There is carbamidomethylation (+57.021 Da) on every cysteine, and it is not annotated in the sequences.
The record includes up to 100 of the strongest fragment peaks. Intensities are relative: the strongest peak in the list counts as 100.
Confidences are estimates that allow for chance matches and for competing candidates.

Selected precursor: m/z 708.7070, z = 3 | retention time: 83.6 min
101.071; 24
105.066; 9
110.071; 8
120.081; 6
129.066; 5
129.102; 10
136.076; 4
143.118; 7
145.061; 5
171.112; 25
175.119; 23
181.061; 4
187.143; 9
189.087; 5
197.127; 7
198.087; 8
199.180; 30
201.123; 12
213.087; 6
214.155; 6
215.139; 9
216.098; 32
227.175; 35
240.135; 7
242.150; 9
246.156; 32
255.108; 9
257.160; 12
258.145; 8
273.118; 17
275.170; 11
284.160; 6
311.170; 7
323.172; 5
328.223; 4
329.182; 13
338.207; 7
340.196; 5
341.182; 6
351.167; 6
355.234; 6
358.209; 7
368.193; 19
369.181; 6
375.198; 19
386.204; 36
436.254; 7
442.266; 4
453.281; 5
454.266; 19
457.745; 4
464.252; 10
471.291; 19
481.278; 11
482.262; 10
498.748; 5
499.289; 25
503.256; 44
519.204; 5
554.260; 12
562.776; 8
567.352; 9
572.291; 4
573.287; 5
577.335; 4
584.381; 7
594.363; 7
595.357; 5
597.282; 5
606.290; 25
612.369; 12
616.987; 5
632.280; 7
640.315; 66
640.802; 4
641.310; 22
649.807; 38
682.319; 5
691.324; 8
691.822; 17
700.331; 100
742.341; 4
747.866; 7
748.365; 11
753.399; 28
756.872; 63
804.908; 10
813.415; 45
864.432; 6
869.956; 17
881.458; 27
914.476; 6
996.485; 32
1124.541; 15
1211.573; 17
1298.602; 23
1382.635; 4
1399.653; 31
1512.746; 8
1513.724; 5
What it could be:
1. LGSQLLITSSQDQLHQEAR (99%)
Modified residues: none
Elemental formula: C89H150N28O32
Calculated mass: 2123.0971 Da
Error: +1.0 ppm
Cleavages seen: 17 of 18
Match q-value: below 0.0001
From protein: Stabilin-2 (Stab2, Q8R4U0)
Measured neutral mass: 2123.099 Da
Assignments:
175.12 → y_1
246.16 → y_2
375.20 → y_3
503.26 → y_4
640.32 → y_5
753.40 → y_6
881.46 → y_7
996.49 → y_8
498.75 → y_8++
1124.54 → y_9
562.78 → y_9++
1211.57 → y_10
606.29 → y_10++
1298.60 → y_11
649.81 → y_11++
1399.65 → y_12
700.33 → y_12++
1512.75 → y_13
756.87 → y_13++
813.42 → y_14++
869.96 → y_15++
171.11 → b_2
258.15 → b_3
386.20 → b_4
499.29 → b_5
612.37 → b_6
864.43 → y_7-NH3
554.26 → y_9-NH3++
597.28 → y_10-H2O++
640.80 → y_11-H2O++
1382.64 → y_12-NH3
691.32 → y_12-H2O++
691.82 → y_12-NH3++
747.87 → y_13-H2O++
748.37 → y_13-NH3++
804.91 → y_14-NH3++
240.14 → b_3-H2O
368.19 → b_4-H2O
369.18 → b_4-NH3
481.28 → b_5-H2O
482.26 → b_5-NH3
594.36 → b_6-H2O
143.12 → a_2
358.21 → a_4
471.29 → a_5
145.06 → internal-GS
187.14 → internal-IT-CO
189.09 → internal-TS
197.13 → internal-IT-H2O
198.09 → internal-SQ-H2O
199.18 → internal-LL-CO
214.16 → internal-QL-CO
215.14 → internal-IT
216.10 → internal-SQ
227.18 → internal-LL
242.15 → internal-QL
255.11 → internal-GSQ-H2O
273.12 → internal-GSQ
311.17 → internal-SQL-H2O
328.22 → internal-LIT
329.18 → internal-SQL
355.23 → internal-QLL
442.27 → internal-SQLL
101.07 → imm. Q
110.07 → imm. H

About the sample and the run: Taxonomy: Mus musculus. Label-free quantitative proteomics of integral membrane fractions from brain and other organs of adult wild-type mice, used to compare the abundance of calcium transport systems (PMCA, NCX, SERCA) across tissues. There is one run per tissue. Conditions of this sample: genotype: wild type; material: spleen; extract: integral membrane fraction (carbonate-extracted); time: adult. Protein digestion was performed with trypsin.